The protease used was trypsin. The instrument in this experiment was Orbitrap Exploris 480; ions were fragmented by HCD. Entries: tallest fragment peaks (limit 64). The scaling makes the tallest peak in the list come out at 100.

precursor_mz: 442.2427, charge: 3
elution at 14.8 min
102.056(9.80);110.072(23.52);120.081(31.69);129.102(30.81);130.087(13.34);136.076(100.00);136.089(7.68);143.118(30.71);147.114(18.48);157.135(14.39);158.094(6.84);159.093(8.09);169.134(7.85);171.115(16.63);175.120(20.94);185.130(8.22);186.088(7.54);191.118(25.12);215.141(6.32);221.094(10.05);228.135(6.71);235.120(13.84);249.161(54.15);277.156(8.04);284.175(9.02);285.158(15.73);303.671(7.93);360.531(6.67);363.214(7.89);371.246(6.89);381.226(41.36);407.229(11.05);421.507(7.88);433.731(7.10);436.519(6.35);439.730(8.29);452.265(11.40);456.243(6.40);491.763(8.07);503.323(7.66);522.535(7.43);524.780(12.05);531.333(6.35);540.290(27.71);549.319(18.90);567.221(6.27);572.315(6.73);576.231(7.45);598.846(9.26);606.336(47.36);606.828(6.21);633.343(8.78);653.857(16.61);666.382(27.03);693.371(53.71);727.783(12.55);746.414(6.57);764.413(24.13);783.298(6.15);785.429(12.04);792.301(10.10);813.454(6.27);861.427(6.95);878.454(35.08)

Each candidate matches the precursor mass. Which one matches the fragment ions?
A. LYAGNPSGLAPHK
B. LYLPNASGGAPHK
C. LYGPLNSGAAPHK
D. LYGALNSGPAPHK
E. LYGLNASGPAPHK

It's E: LYGLNASGPAPHK. Ion types: b and y; matched: 7 for A, 7 for B, 7 for C, 11 for D and 14 for E.

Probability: 99%
Explained peaks: 110.072 = immonium H; 129.102 = y1-H2O; 130.087 = y1-NH3; 136.076 = immonium Y; 143.118 = internal GL-CO; 147.114 = y1; 158.094 = internal NA-CO; 171.115 = internal GL; 186.088 = internal NA; 191.118 = y3^2; 221.094 = internal YG; 228.135 = internal LN; 235.120 = internal PH; 249.161 = a2; 277.156 = b2; 284.175 = y2; 285.158 = internal GLN; 303.671 = y6^2; 363.214 = y3-H2O; 381.226 = y3; 439.730 = y9^2; 452.265 = y4; 524.780 = y11^2; 549.319 = y5; 606.336 = y6; 693.371 = y7; 764.413 = y8; 861.427 = y9-NH3; 878.454 = y9